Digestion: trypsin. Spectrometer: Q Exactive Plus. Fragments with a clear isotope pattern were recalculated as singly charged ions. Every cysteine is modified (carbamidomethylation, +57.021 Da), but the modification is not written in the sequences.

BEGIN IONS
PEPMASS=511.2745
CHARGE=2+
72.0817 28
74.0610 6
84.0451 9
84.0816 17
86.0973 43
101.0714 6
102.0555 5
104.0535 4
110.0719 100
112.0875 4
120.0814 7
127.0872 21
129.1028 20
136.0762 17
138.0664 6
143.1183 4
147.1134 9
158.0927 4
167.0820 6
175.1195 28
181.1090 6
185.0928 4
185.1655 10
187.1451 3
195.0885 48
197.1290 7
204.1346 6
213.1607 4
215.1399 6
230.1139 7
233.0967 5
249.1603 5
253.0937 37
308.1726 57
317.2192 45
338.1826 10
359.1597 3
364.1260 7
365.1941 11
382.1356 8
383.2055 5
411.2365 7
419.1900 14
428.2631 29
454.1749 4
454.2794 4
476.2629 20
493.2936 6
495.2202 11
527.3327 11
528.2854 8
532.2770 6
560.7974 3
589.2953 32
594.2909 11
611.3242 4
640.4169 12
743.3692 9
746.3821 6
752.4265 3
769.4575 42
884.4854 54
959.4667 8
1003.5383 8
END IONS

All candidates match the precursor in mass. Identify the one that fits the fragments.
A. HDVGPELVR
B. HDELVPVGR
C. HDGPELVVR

It's B: HDELVPVGR.

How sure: 99%
Labelled peaks: imm(V) at 72.0817, imm(E-H2O) at 84.0451, imm(L/I) at 86.0973, imm(E) at 102.0555, imm(H) at 110.0719, imm(R-NH3) at 112.0875, y1-NH3 at 158.0927, y1 at 175.1195, internal-LV-CO at 185.1655, internal-VP at 197.1290, internal-LV at 213.1607, b2 at 253.0937, b3-H2O at 364.1260, b3 at 382.1356, y4-NH3 at 411.2365, y4 at 428.2631, b4 at 495.2202, y5 at 527.3327, b5 at 594.2909, y6 at 640.4169, y7-NH3 at 752.4265, y7 at 769.4575, y8 at 884.4854